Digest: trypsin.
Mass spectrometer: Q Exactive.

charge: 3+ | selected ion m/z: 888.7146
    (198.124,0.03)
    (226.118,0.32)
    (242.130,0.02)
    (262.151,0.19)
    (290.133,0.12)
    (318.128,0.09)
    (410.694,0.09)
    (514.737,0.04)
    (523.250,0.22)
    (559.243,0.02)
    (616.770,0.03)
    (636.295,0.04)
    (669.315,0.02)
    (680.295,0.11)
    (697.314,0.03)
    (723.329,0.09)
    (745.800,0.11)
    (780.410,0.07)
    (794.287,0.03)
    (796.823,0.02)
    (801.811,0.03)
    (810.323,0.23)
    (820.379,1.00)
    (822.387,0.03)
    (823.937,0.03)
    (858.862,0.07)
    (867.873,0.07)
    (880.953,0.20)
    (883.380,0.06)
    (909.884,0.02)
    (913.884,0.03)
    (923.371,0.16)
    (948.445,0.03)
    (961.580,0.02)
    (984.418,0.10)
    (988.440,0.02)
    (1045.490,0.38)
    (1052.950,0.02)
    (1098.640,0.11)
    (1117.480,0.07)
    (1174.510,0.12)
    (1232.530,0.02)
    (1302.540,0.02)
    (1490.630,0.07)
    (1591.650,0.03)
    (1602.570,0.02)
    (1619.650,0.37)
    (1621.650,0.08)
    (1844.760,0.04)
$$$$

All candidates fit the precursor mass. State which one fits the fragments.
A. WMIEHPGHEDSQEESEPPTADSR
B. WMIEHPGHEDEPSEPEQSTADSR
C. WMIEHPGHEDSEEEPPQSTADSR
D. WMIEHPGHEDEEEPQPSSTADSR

D, which is WMIEHPGHEDEEEPQPSSTADSR.

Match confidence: 0.99
Fragment ions:
| m/z | ion |
|---|---|
| 820.38 | y8 |
| 1045.49 | y10 |
| 1619.65 | b13 |
| 226.12 | internal-PQ |
| 810.32 | b13 2+ |
| 523.25 | y10 2+ |
| 262.15 | y2 |
| 290.13 | a2 |
| 745.80 | b12 2+ |
| 984.42 | y18 2+ |
| 318.13 | b2 |
| 410.69 | y8 2+ |
| 723.33 | y7 |
| 858.86 | b14 2+ |
| 1117.48 | b9 |
| 1490.63 | b12 |
| 514.74 | y10-NH3 2+ |
| 636.30 | y6 |
| 1844.76 | b15 |
| 198.12 | internal-PQ-CO |
| 616.77 | b10 2+ |
| 697.31 | b5 |
| 913.88 | b15-H2O 2+ |
| 948.45 | y9 |
| 1591.65 | a13 |
| 559.24 | b9 2+ |
| 669.32 | a5 |
| 988.44 | b8 |
| 1052.95 | y19 2+ |
| 1232.53 | b10 |